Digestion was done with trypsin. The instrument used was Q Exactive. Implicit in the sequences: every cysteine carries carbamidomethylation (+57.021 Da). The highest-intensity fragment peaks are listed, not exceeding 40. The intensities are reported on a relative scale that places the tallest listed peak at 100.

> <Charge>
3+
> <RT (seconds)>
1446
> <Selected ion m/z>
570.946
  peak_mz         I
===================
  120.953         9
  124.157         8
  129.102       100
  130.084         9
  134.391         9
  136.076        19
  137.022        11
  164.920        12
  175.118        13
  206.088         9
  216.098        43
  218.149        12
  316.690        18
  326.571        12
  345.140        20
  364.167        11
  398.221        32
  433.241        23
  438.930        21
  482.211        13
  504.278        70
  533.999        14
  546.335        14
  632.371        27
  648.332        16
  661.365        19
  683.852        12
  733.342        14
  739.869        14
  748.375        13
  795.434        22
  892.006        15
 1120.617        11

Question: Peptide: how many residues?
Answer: A total of 16 residues.

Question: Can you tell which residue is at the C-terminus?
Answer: Lysine (K).

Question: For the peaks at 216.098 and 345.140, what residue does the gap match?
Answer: The peaks are 129.042 apart, matching glutamate (E) with residue mass 129.043.

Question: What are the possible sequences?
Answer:
  SQEAKDAADYKASQAK - 0.99

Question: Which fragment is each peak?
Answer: 129.102 -> y1-H2O+, 130.084 -> y1-NH3+, 136.076 -> imm(Y), 216.098 -> b2+, 218.149 -> y2+, 316.690 -> y6++, 345.140 -> b3+, 398.221 -> y7++, 433.241 -> y4+, 504.278 -> y5+, 632.371 -> y6+, 648.332 -> y12++, 683.852 -> y13++, 748.375 -> y14++, 795.434 -> y7+

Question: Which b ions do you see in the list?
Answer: b2 and b3.

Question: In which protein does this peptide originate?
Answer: LysM domain-containing protein (PHYPA_026757, A0A2K1IME1, Physcomitrium patens), residues 67 to 82 (other genes whose proteins hold it: 1).

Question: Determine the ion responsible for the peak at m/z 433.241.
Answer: For m/z 433.241, the assignment is y4+: the last 4 residues (SQAK), charge 1+.

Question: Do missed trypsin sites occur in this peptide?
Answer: 2 (after K5 and K11).